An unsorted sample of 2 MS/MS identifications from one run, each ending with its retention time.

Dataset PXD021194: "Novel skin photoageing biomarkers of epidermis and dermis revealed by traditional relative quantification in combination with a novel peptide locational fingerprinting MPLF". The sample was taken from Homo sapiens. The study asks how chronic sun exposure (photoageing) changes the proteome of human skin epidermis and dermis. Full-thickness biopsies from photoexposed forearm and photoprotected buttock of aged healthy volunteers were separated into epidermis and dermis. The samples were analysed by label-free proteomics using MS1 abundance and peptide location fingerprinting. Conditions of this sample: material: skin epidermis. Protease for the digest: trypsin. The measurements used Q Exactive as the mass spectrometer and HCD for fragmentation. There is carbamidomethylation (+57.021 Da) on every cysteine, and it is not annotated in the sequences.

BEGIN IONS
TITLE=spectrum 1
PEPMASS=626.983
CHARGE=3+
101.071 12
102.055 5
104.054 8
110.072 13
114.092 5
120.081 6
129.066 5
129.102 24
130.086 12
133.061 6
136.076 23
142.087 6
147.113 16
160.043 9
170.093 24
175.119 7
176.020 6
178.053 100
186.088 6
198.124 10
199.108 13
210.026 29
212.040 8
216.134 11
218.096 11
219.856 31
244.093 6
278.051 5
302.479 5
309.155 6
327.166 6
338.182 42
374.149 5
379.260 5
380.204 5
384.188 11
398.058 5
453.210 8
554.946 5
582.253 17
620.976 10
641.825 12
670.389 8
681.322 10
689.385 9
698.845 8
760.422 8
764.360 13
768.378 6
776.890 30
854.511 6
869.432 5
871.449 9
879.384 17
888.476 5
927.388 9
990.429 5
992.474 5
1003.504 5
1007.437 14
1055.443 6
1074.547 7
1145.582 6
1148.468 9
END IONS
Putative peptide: (fo)-LGQGVNHAADQAGKEVEK
How sure: strong
Ions assigned: {"y15++": 776.89, "y1-H2O": 129.10, "y1": 147.11, "b2": 199.11, "immonium H": 110.07, "y1-NH3": 130.09, "y12++": 641.83, "immonium Q": 101.07, "b4": 384.19, "prec-H2O+++": 620.98, "y8-NH3": 871.45, "y6": 689.39, "y13++": 698.85, "y7": 760.42, "y10": 1074.55, "y15-NH3++": 768.38, "b3": 327.17, "b1": 142.09, "y11": 1145.58, "b3-H2O": 309.16, "immonium E": 102.06, "a1": 114.09, "y17++": 869.43, "y9": 1003.50, "y8": 888.48}
Eluted at 32.3 min

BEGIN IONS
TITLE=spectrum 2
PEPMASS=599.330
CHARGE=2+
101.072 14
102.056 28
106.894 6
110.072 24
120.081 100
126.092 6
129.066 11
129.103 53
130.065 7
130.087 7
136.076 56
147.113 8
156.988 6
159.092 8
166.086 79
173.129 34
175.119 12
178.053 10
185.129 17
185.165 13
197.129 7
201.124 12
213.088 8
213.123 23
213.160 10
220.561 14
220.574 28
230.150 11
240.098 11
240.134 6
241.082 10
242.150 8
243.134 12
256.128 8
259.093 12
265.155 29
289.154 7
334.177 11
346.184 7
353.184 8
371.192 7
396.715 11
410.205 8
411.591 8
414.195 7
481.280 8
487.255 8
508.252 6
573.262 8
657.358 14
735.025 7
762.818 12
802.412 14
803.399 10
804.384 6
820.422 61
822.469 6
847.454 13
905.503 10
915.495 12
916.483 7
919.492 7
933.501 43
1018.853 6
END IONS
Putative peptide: TKEQLGYIVF
How sure: very strong
Ions assigned: {"immonium F": 120.08, "y1": 166.09, "b7": 820.42, "immonium Y": 136.08, "b8": 933.50, "y2": 265.16, "immonium E": 102.06, "b2-NH3": 213.12, "immonium Q": 101.07, "b6": 657.36, "b7-H2O": 802.41, "internal-IV-CO": 185.17, "b8-H2O": 915.50, "internal-LGY": 334.18, "b2": 230.15, "b7-NH3": 803.40, "internal-IV": 213.16, "internal-EQL-H2O": 353.18, "b4": 487.26, "internal-QL": 242.15, "internal-EQL": 371.19, "b8-NH3": 916.48}
Eluted at 70.3 min